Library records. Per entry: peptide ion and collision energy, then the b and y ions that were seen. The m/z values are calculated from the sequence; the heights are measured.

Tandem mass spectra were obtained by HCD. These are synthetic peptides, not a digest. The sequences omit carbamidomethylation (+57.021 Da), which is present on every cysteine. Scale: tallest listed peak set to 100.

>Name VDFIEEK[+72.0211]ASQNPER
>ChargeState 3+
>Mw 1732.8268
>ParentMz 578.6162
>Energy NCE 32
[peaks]
175.119 / 69% y1; 215.103 / 59% b2; 258.132 / 8% y4++; 304.162 / 10% y2; 362.171 / 54% b3; 365.678 / 5% y6++;
401.214 / 97% y3; 475.255 / 9% b4; 502.750 / 3% b8++; 515.257 / 100% y4; 604.298 / 18% b5; 610.296 / 3% b10++;
643.316 / 47% y5; 686.839 / 1% y11++; 730.348 / 96% y6; 780.365 / 4% b13++; 801.385 / 80% y7; 933.456 / 3% b7;
1001.501 / 14% y8; 1004.494 / 7% b8; 1259.586 / 2% y10

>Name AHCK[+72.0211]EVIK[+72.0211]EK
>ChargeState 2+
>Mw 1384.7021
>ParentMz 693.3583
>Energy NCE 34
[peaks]
147.113 / 93% y1; 209.103 / 100% b2; 476.271 / 52% y3; 589.356 / 18% y4; 657.840 / 30% y9++; 688.424 / 8% y5;
817.467 / 9% y6; 910.445 / 11% b7; 1017.583 / 15% y7

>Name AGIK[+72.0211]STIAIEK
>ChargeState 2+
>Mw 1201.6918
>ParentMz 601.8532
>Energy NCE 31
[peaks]
129.066 / 12% b2; 147.113 / 100% y1; 242.150 / 37% b3; 276.155 / 35% y2; 389.239 / 16% y3; 407.737 / 2% b8++;
442.266 / 12% b4; 460.277 / 15% y4; 481.282 / 9% y8++; 528.800 / 4% b10++; 566.335 / 12% y10++; 573.361 / 6% y5;
630.346 / 4% b6; 674.408 / 12% y6; 743.430 / 9% b7; 761.440 / 77% y7; 961.556 / 24% y8

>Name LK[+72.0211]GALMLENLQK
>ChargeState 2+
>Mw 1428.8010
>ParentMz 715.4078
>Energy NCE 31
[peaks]
147.113 / 21% y1; 275.171 / 11% y2; 314.207 / 58% b2; 371.229 / 42% b3; 388.255 / 12% y3; 438.236 / 1% y7++;
442.266 / 33% b4; 464.762 / 1% b8++; 502.298 / 27% y4; 555.350 / 7% b5; 558.808 / 1% y10++; 578.326 / 1% b10++;
631.341 / 18% y5; 658.866 / 7% y11++; 686.391 / 7% b6; 744.425 / 26% y6; 799.475 / 2% b7; 875.466 / 36% y7;
928.517 / 1% b8; 988.550 / 34% y8; 1042.560 / 4% b9; 1059.587 / 14% y9; 1116.608 / 100% y10; 1155.644 / 1% b10;
1283.703 / 1% b11; 1316.724 / 5% y11

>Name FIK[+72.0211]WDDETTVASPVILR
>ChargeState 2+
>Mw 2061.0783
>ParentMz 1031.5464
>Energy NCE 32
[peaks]
175.119 / 82% y1; 288.203 / 100% y2; 461.276 / 32% b3; 500.355 / 18% y4; 684.440 / 21% y6; 854.546 / 16% y8;
877.409 / 8% b6; 955.594 / 14% y9; 1056.641 / 24% y10; 1415.738 / 18% y13; 1601.817 / 5% y14

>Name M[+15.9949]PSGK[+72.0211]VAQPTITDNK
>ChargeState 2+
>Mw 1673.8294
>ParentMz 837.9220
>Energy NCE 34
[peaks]
147.113 / 8% y1; 245.095 / 28% b2; 261.156 / 34% y2; 332.127 / 6% b3; 376.183 / 19% y3; 389.149 / 6% b4;
477.230 / 53% y4; 589.265 / 18% b5; 590.314 / 13% y5; 688.333 / 13% b6; 759.371 / 7% b7; 788.415 / 100% y7;
887.429 / 8% b8; 916.473 / 6% y8; 987.511 / 44% y9; 1086.579 / 20% y10; 1286.695 / 6% y11; 1343.717 / 14% y12;
1430.749 / 8% y13; 1527.801 / 4% y14

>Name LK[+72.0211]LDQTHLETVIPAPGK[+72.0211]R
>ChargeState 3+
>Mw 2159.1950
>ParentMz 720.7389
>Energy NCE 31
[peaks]
175.119 / 44% y1; 265.158 / 5% y4++; 314.207 / 36% b2; 349.203 / 3% y6++; 405.745 / 1% y7++; 427.292 / 7% b3;
432.257 / 3% y3; 454.745 / 3% b7++; 511.287 / 1% b8++; 529.309 / 24% y4; 575.809 / 12% b9++; 600.346 / 4% y5;
626.333 / 15% b10++; 670.377 / 1% b5; 697.399 / 100% y6; 732.409 / 2% b12++; 810.483 / 12% y7; 816.454 / 1% b14++;
867.463 / 10% y15++; 908.484 / 3% b7; 909.552 / 1% y8; 924.005 / 21% y16++; 1010.599 / 5% y9; 1021.568 / 2% b8;
1024.063 / 1% y17++; 1139.642 / 9% y10; 1150.610 / 10% b9; 1251.658 / 2% b10; 1252.726 / 4% y11; 1350.726 / 8% b11;
1389.785 / 1% y12; 1463.810 / 3% b12

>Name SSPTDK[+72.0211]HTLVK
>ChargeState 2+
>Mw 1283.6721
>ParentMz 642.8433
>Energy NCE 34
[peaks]
147.113 / 24% y1; 175.071 / 12% b2; 246.181 / 14% y2; 272.124 / 1% b3; 359.265 / 5% y3; 373.172 / 1% b4;
399.248 / 1% y6++; 456.761 / 3% y7++; 460.313 / 11% y4; 488.199 / 1% b5; 507.285 / 9% y8++; 555.811 / 100% y9++;
597.372 / 12% y5; 599.327 / 9% y10++; 688.315 / 1% b6; 797.488 / 13% y6; 825.374 / 1% b7; 912.515 / 21% y7;
926.421 / 2% b8; 1013.563 / 28% y8; 1039.505 / 3% b9; 1110.615 / 28% y9; 1138.574 / 4% b10; 1197.647 / 1% y10

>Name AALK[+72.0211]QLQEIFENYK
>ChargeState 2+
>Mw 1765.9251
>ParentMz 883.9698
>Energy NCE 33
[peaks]
143.081 / 15% b2; 147.113 / 37% y1; 256.166 / 40% b3; 310.176 / 30% y2; 413.245 / 9% b7++; 424.219 / 70% y3;
456.282 / 44% b4; 553.262 / 48% y4; 584.340 / 21% b5; 697.424 / 13% b6; 700.330 / 100% y5; 813.414 / 32% y6;
942.457 / 49% y7; 954.525 / 9% b8; 1067.609 / 5% b9; 1070.515 / 49% y8; 1183.599 / 75% y9; 1311.658 / 54% y10;
1511.774 / 14% y11

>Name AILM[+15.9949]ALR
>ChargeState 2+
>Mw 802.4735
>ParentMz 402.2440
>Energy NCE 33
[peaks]
175.119 / 100% y1; 185.128 / 41% b2; 253.641 / 3% y4++; 288.203 / 17% y2; 298.213 / 3% b3; 310.183 / 10% y5++;
359.240 / 60% y3; 506.276 / 53% y4; 619.360 / 69% y5

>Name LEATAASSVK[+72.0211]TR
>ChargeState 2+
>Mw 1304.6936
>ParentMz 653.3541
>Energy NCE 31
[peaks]
175.119 / 12% y1; 243.134 / 100% b2; 276.167 / 1% y2; 314.171 / 26% b3; 375.211 / 3% y6++; 410.730 / 1% y7++;
415.219 / 11% b4; 476.283 / 15% y3; 486.256 / 13% b5; 496.772 / 2% y9++; 532.291 / 3% y10++; 566.298 / 2% b11++;
575.351 / 23% y4; 644.325 / 4% b7; 662.383 / 30% y5; 749.415 / 72% y6; 820.452 / 93% y7; 830.425 / 1% b9;
891.489 / 70% y8; 992.537 / 42% y9; 1063.574 / 64% y10; 1192.617 / 4% y11

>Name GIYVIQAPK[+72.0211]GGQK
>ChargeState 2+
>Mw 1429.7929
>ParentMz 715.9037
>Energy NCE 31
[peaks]
147.113 / 12% y1; 171.113 / 16% b2; 275.171 / 3% y2; 332.193 / 7% y3; 334.176 / 100% b3; 343.695 / 2% y6++;
379.214 / 5% y7++; 389.214 / 21% y4; 433.245 / 43% b4; 443.243 / 6% y8++; 499.785 / 7% y9++; 546.329 / 5% b5;
550.311 / 1% b10++; 589.330 / 3% y5; 674.387 / 1% b6; 686.383 / 90% y6; 687.393 / 23% y12++; 745.424 / 2% b7;
757.420 / 61% y7; 842.477 / 1% b8; 885.479 / 37% y8; 998.563 / 40% y9; 1097.631 / 18% y10; 1156.636 / 1% b11;
1260.695 / 2% y11

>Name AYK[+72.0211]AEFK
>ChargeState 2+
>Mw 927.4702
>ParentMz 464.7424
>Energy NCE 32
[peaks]
147.113 / 27% y1; 235.108 / 17% b2; 294.181 / 49% y2; 347.692 / 9% y5++; 423.224 / 11% y3; 429.224 / 23% y6++;
435.224 / 20% b3; 494.261 / 56% y4; 506.261 / 3% b4; 635.304 / 2% b5; 694.377 / 100% y5; 782.372 / 1% b6;
857.440 / 18% y6

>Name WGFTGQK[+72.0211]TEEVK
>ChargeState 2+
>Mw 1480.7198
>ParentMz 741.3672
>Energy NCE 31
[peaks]
147.113 / 100% y1; 244.108 / 14% b2; 246.181 / 5% y2; 375.224 / 8% y3; 467.248 / 9% y7++; 489.738 / 3% b8++;
492.224 / 3% b4; 504.266 / 12% y4; 546.283 / 1% y9++; 549.246 / 2% b5; 605.314 / 5% y5; 805.430 / 11% y6;
877.420 / 1% b7; 933.489 / 3% y7; 978.468 / 3% b8; 990.510 / 10% y8; 1091.558 / 5% y9; 1236.553 / 1% b10;
1238.626 / 4% y10; 1295.648 / 5% y11; 1335.622 / 2% b11